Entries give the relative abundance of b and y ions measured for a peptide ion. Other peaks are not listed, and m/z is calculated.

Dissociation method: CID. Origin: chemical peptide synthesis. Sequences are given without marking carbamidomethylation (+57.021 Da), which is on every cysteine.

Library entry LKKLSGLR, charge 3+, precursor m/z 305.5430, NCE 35
> 401.269 : 1000 <y(7)++>
> 337.221 : 460 <y(6)++>
> 288.203 : 100 <y(2)>
> 345.224 : 100 <y(3)>
> 242.186 : 80 <b(2)>
> 432.257 : 80 <y(4)>
> 175.119 : 60 <y(1)>
> 370.755 : 60 <b(7)++>
> 545.341 : 50 <y(5)>
> 285.702 : 40 <b(5)++>
> 216.632 : 30 <y(4)++>
> 273.174 : 30 <y(5)++>
> 370.281 : 30 <b(3)>

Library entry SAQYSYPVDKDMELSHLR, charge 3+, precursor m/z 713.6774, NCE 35
> 926.949 : 1000 <y(15)++>
> 845.417 : 670 <y(14)++>
> 801.901 : 340 <y(13)++>
> 990.978 : 170 <y(16)++>
> 982.957 : 140 <b(17)++>
> 720.369 : 130 <y(12)++>
> 512.294 : 110 <y(4)>
> 625.378 : 110 <y(5)>
> 443.234 : 80 <y(7)++>
> 754.421 : 80 <y(6)>
> 287.135 : 60 <b(3)>
> 693.306 : 60 <b(12)++>
> 425.262 : 50 <y(3)>
> 450.198 : 50 <b(4)>
> 885.461 : 50 <y(7)>
> 1000.488 : 50 <y(8)>
> 537.230 : 40 <b(5)>
> 627.786 : 40 <b(11)++>
> 671.843 : 40 <y(11)++>
> 757.827 : 40 <b(13)++>
> 288.203 : 30 <y(2)>
> 564.795 : 30 <y(9)++>
> 622.309 : 30 <y(10)++>
> 700.294 : 30 <b(6)>
> 814.369 : 30 <b(14)++>
> 1254.564 : 30 <b(11)>
> 313.193 : 20 <y(5)++>
> 500.748 : 20 <y(8)++>
> 1128.583 : 10 <y(9)>
> 1243.610 : 10 <y(10)>

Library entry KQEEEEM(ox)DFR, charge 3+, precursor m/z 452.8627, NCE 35
> 437.214 : 1000 <y(3)>
> 584.250 : 891 <y(4)>
> 292.628 : 587 <y(4)++>
> 387.169 : 565 <b(6)++>
> 644.289 : 543 <b(5)>
> 322.187 : 370 <y(2)>
> 357.150 : 326 <y(5)++>
> 515.246 : 304 <b(4)>
> 386.203 : 239 <b(3)>
> 773.331 : 239 <b(6)>
> 518.200 : 217 <b(8)++>
> 460.687 : 174 <b(7)++>
> 713.292 : 174 <y(5)>
> 550.714 : 152 <y(8)++>
> 421.671 : 130 <y(6)++>
> 486.192 : 130 <y(7)++>
> 257.161 : 109 <b(2)>
> 175.119 : 87 <y(1)>
> 258.127 : 43 <b(4)++>
> 591.735 : 43 <b(9)++>
> 614.743 : 22 <y(9)++>

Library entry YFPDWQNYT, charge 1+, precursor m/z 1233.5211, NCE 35
> 923.389 : 1000 <y(7)>
> 1114.463 : 370 <b(8)>
> 837.357 : 150 <b(6)>
> 951.400 : 80 <b(7)>
> 711.310 : 50 <y(5)>
> 709.298 : 40 <b(5)>
> 525.230 : 30 <y(4)>
> 1070.458 : 30 <y(8)>